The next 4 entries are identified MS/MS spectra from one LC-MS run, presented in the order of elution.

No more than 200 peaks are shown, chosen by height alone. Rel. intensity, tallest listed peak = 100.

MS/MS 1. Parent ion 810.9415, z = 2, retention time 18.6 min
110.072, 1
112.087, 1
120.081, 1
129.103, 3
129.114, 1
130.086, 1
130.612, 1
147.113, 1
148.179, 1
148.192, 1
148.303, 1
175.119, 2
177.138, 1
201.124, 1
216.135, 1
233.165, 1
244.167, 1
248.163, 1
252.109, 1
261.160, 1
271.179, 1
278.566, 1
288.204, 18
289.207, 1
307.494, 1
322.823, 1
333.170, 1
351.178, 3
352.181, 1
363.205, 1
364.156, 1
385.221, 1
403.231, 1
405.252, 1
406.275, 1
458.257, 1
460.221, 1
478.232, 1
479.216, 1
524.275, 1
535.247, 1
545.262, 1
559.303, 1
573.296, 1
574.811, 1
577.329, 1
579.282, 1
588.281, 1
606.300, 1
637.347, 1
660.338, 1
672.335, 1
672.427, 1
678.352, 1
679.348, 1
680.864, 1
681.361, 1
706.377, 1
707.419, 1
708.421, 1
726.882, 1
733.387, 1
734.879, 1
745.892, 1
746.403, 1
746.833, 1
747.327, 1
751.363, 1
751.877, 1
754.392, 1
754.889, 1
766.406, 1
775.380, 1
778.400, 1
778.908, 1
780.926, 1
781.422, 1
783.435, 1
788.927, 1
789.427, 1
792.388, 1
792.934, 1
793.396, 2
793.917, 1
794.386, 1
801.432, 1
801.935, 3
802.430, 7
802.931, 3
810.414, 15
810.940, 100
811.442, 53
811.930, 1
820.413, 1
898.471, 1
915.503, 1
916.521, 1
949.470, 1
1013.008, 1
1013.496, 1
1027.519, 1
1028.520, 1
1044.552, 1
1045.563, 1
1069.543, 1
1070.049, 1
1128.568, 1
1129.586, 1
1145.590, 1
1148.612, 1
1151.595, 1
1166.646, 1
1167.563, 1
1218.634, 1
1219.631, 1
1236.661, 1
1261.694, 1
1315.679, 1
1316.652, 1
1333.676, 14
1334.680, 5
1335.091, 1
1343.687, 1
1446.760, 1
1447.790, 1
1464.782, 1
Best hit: IFSKTENEIRDLR
Confidence: very high, 99%
Runners-up: none close
Bond coverage: 11 of 12 | Taxon: Methanococcus maripaludis | Measured neutral mass: 1619.868 Da
Ion assignments:
175.119  y1 +R
288.204  y2 +L
403.231  y3 +D
915.503  y7
458.257  y7²⁺
1044.552  y8 +E
1145.590  y9 +T
573.296  y9²⁺
637.347  y10²⁺ +K
680.864  y11²⁺ +S
754.392  y12²⁺ +F
261.160  b2 +IF
577.329  b5 +SKT
706.377  b6 +E
820.413  b7 +N
949.470  b8 +E
1218.634  b10 +IR
1333.676  b11 +D
1446.760  b12 +L
271.179  y2-NH3
385.221  y3-H2O
898.471  y7-NH3
1027.519  y8-NH3
1128.568  y9-NH3
1343.687  y11-NH3
745.892  y12-NH3²⁺
1315.679  b11-H2O
1316.652  b11-NH3
233.165  a2
801.935  parent-H2O²⁺
802.430  parent-NH3²⁺
810.940  parent²⁺
216.135  internal-SK
363.205  internal-FSK
112.087  R-NH3 immonium
120.081  F immonium
129.114  R immonium
289.207  y2 13C
681.361  y11²⁺ 13C
754.889  y12²⁺ 13C
802.931  parent-NH3²⁺ 13C
811.442  parent²⁺ 13C
1028.520  y8-NH3 13C
1045.563  y8 13C
1219.631  b10 13C
1334.680  b11 13C

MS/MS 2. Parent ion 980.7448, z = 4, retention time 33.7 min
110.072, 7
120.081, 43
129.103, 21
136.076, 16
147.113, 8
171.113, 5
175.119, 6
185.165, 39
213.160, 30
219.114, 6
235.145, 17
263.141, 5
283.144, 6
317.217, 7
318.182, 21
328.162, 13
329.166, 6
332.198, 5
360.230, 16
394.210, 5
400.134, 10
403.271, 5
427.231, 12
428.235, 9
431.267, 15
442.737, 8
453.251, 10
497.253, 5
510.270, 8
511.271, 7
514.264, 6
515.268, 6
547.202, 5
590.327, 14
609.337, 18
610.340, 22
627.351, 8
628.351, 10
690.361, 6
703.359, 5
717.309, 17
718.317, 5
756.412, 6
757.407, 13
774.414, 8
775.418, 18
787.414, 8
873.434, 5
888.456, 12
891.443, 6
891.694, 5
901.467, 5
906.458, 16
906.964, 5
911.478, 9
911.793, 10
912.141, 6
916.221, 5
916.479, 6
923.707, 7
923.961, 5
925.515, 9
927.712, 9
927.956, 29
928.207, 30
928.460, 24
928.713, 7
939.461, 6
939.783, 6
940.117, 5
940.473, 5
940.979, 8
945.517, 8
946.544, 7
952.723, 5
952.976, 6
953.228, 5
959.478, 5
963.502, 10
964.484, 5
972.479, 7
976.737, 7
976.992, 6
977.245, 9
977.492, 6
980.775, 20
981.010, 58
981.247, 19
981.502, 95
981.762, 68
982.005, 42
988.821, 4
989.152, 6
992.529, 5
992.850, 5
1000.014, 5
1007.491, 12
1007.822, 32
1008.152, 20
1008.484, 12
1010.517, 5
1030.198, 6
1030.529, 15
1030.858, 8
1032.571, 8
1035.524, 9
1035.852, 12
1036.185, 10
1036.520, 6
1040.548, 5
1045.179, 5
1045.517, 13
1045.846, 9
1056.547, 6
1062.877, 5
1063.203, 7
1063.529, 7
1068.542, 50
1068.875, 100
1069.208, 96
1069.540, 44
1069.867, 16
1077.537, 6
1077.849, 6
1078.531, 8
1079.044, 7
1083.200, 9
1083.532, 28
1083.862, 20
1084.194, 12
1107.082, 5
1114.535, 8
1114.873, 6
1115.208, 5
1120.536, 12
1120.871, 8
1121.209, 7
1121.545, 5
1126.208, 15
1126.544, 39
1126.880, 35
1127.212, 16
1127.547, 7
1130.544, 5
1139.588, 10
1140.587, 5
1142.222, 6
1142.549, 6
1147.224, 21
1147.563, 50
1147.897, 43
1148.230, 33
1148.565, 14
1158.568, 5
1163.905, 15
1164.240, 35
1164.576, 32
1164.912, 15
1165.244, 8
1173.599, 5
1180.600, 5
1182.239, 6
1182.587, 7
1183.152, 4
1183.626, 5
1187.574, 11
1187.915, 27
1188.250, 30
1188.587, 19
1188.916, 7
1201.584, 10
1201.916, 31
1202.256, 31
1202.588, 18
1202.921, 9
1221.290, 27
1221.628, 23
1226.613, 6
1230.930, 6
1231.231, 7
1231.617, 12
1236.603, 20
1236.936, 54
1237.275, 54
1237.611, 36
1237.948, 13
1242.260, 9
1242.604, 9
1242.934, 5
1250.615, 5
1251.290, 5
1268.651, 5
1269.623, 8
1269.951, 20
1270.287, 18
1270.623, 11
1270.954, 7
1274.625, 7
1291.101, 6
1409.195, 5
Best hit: IVFALENLGFHVEASHHEVAEGQHEVDFKFADAVK
Confidence: high, 90%
Runners-up: none close
Bond coverage: 16 of 34 | Taxon: Methanococcus maripaludis | Measured neutral mass: 3918.950 Da
Ion assignments:
147.113  y1 +K
317.217  y3 +AV
925.515  y8
1040.548  y9 +D
1268.651  y11 +EV
703.359  y12²⁺ +H
1078.531  y19²⁺
939.461  y25³⁺
1007.491  y27³⁺ +GF
1045.179  y28³⁺ +L
1083.200  y29³⁺ +N
1126.208  y30³⁺ +E
1163.905  y31³⁺ +L
1187.574  y32³⁺ +A
1236.603  y33³⁺ +F
1269.623  y34³⁺ +V
213.160  b2 +IV
360.230  b3 +F
431.267  b4 +A
1201.916  b32³⁺
129.103  y1-H2O
1056.547  b19-H2O²⁺
185.165  a2
403.271  a4
318.182  internal-VFA
332.198  internal-FAL
110.072  H immonium
120.081  F immonium
1007.822  y27³⁺ 13C
1008.152  y27³⁺ 13C2
1008.484  y27³⁺ 13C3
1045.517  y28³⁺ 13C
1045.846  y28³⁺ 13C2
1083.532  y29³⁺ 13C
1083.862  y29³⁺ 13C2
1084.194  y29³⁺ 13C3
1126.544  y30³⁺ 13C
1126.880  y30³⁺ 13C2
1127.212  y30³⁺ 13C3
1164.240  y31³⁺ 13C
1164.576  y31³⁺ 13C2
1164.912  y31³⁺ 13C3
1187.915  y32³⁺ 13C
1188.250  y32³⁺ 13C2
1188.587  y32³⁺ 13C3
1202.256  b32³⁺ 13C
1202.588  b32³⁺ 13C2
1202.921  b32³⁺ 13C3
1236.936  y33³⁺ 13C
1237.275  y33³⁺ 13C2
1237.611  y33³⁺ 13C3
1269.951  y34³⁺ 13C
1270.287  y34³⁺ 13C2
1270.623  y34³⁺ 13C3

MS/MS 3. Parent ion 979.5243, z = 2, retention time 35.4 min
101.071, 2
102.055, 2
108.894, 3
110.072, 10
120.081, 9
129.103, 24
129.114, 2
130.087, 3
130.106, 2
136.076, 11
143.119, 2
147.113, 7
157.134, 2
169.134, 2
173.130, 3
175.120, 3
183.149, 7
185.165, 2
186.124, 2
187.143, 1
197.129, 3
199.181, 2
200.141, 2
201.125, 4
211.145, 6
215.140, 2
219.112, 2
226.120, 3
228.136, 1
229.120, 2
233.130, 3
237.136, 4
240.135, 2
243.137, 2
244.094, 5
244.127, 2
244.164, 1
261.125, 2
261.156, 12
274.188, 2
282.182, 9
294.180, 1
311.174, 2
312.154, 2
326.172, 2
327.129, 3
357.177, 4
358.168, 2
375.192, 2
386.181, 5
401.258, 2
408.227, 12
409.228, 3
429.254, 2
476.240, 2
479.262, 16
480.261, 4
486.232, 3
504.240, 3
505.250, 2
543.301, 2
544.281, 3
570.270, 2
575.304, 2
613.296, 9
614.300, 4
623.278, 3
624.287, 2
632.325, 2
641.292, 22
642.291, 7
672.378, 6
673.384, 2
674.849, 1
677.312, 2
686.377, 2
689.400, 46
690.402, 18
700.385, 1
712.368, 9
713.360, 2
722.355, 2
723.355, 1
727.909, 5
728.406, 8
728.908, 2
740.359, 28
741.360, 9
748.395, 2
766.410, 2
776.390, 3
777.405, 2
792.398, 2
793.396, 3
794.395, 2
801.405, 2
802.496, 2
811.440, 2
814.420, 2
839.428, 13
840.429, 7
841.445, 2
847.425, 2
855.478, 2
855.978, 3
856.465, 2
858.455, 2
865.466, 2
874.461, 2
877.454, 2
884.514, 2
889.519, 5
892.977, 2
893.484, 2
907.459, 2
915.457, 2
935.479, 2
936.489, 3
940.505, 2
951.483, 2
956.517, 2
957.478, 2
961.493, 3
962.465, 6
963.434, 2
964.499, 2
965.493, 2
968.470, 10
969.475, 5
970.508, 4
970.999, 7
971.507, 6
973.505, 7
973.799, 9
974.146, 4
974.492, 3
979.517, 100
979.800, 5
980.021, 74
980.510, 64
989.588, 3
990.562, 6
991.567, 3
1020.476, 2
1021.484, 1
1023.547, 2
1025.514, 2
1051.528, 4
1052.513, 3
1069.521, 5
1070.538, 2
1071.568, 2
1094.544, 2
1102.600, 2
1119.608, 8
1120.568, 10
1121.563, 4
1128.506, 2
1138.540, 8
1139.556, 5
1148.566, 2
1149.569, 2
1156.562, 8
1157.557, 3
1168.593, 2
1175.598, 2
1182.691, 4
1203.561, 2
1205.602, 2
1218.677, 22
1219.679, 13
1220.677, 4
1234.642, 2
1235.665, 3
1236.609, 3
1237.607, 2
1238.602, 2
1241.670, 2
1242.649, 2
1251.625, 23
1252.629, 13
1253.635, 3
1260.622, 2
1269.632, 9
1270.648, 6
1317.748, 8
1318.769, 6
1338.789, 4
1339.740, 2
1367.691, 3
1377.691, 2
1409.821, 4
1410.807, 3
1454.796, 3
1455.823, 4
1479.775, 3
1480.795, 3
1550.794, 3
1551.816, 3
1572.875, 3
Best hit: SSSLEHVVETSIPIAFNK
Confidence: very high, 99%
Runners-up: none close
Bond coverage: 13 of 17 | Taxon: Methanococcus maripaludis | Measured neutral mass: 1957.034 Da
Ion assignments:
147.113  y1 +K
261.156  y2 +N
408.227  y3 +F
479.262  y4 +A
689.400  y6 +PI
802.496  y7 +I
889.519  y8 +S
990.562  y9 +T
1119.608  y10 +E
1218.677  y11 +V
1317.748  y12 +V
1454.796  y13 +H
727.909  y13²⁺
375.192  b4
641.292  b6 +EH
740.359  b7 +V
839.428  b8 +V
968.470  b9 +E
1069.521  b10 +T
1156.562  b11 +S
1269.632  b12 +I
1479.775  b14 +PI
1550.794  b15 +A
129.103  y1-H2O
130.087  y1-NH3
244.127  y2-NH3
672.378  y6-NH3
244.094  b3-H2O
357.177  b4-H2O
623.278  b6-H2O
722.355  b7-H2O
1138.540  b11-H2O
1251.625  b12-H2O
674.849  b13-H2O²⁺
613.296  a6
712.368  a7
970.508  parent-H2O²⁺
970.999  parent-NH3²⁺
979.517  parent²⁺
173.130  internal-SL-CO
183.149  internal-IP-CO
201.125  internal-SL
211.145  internal-IP
215.140  internal-LE-CO
219.112  internal-AF
229.120  internal-VE
237.136  internal-HV
243.137  internal-LE
282.182  internal-PIA
429.254  internal-PIAF
102.055  E immonium
110.072  H immonium
120.081  F immonium
130.106  y1-H2O 13C
409.228  y3 13C
480.261  y4 13C
614.300  a6 13C
624.287  b6-H2O 13C
642.291  b6 13C
673.384  y6-NH3 13C
690.402  y6 13C
723.355  b7-H2O 13C
728.406  y13²⁺ 13C
728.908  y13²⁺ 13C2
741.360  b7 13C
840.429  b8 13C
969.475  b9 13C
971.507  parent-NH3²⁺ 13C
980.021  parent²⁺ 13C
991.567  y9 13C
1157.557  b11 13C
1219.679  y11 13C
1220.677  y11 13C2
1252.629  b12-H2O 13C
1253.635  b12-H2O 13C2

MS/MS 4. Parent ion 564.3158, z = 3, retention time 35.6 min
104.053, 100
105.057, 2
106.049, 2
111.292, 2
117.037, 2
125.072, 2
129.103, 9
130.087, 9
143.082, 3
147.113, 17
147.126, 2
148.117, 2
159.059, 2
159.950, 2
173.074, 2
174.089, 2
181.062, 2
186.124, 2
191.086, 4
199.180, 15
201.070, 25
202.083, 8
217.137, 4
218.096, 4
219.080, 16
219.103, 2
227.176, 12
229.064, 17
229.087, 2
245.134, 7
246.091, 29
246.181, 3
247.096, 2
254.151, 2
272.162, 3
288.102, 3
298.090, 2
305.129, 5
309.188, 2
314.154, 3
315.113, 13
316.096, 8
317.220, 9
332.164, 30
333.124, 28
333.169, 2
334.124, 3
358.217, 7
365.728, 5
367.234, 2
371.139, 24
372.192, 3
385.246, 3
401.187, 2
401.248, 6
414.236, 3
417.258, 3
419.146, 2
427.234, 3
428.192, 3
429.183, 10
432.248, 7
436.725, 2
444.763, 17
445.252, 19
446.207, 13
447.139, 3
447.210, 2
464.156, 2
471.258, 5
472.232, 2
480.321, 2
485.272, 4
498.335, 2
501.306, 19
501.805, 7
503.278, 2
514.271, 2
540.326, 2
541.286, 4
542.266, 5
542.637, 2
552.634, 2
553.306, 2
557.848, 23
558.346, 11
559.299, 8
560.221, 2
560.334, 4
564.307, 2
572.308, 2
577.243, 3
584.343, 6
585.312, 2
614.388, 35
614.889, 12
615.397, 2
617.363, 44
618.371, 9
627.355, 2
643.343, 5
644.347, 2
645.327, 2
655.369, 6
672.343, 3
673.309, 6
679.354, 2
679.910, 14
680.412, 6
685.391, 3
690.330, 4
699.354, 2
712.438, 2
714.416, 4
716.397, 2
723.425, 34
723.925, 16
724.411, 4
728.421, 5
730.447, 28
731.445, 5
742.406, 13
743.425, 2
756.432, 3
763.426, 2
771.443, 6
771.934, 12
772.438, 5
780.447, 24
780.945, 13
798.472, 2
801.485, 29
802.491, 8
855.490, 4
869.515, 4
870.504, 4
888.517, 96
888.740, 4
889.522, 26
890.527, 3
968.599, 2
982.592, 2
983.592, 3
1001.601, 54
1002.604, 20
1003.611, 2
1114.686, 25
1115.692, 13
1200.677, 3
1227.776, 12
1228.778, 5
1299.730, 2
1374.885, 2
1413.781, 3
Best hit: MNSMLLISALGKDAVK
Confidence: very high, 99%
Runners-up: none close
Bond coverage: 14 of 15 | Taxon: Methanococcus maripaludis | Measured neutral mass: 1689.926 Da
Ion assignments:
147.113  y1 +K
246.181  y2 +V
317.220  y3 +A
432.248  y4 +D
617.363  y6 +GK
309.188  y6²⁺
730.447  y7 +L
365.728  y7²⁺
801.485  y8 +A
401.248  y8²⁺
888.517  y9 +S
444.763  y9²⁺
1001.601  y10 +I
501.306  y10²⁺
1114.686  y11 +L
557.848  y11²⁺
1227.776  y12 +L
614.388  y12²⁺
679.910  y13²⁺ +M
723.425  y14²⁺ +S
780.447  y15²⁺ +N
246.091  b2 +MN
333.124  b3 +S
577.243  b5 +ML
690.330  b6 +L
129.103  y1-H2O
130.087  y1-NH3
414.236  y4-H2O
272.162  y5-NH3²⁺
712.438  y7-H2O
870.504  y9-H2O
983.592  y10-H2O
714.416  y14-H2O²⁺
771.443  y15-H2O²⁺
771.934  y15-NH3²⁺
229.064  b2-NH3
315.113  b3-H2O
316.096  b3-NH3
447.139  b4-NH3
560.221  b5-NH3
673.309  b6-NH3
679.354  b13-NH3²⁺
218.096  a2
305.129  a3
174.089  internal-NS-CO
186.124  internal-GK
191.086  internal-SM-CO
199.180  internal-LL-CO
201.070  internal-SM-H2O
202.083  internal-NS
217.137  internal-ML-CO
219.080  internal-SM
227.176  internal-LL
245.134  internal-ML
314.154  internal-SML-H2O
332.164  internal-SML
358.217  internal-MLL
385.246  internal-LISA
445.252  internal-SMLL
446.207  internal-NSML
104.053  M immonium
105.057  M immonium 13C
148.117  y1 13C
247.096  b2 13C
333.169  internal-SML 13C
334.124  b3 13C
447.210  internal-NSML 13C
501.805  y10²⁺ 13C
558.346  y11²⁺ 13C
614.889  y12²⁺ 13C
618.371  y6 13C
680.412  y13²⁺ 13C
723.925  y14²⁺ 13C
731.445  y7 13C
772.438  y15-NH3²⁺ 13C
780.945  y15²⁺ 13C
802.491  y8 13C
889.522  y9 13C
890.527  y9 13C2
1002.604  y10 13C
1003.611  y10 13C2
1115.692  y11 13C
1228.778  y12 13C

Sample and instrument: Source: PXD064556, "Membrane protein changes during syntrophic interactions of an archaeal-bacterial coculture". The study covers Nitratidesulfovibrio vulgaris str. Hildenborough and Methanococcus maripaludis S2. The study examines how membrane proteins change when the methanogenic archaeon Methanococcus maripaludis grows in syntrophic coculture with the bacterium Desulfovibrio vulgaris. Monocultures of each partner and cocultures were grown anaerobically in CCMA medium to stationary phase, in 5 biological replicates each, and analysed by label-free proteomics. Recorded for this sample: treatment: monoculture; material: whole cells; medium: CCMA medium, anaerobic, 37 °C; time: stationary phase. Proteolytic enzyme: trypsin. Setup: Orbitrap Exploris 480, HCD.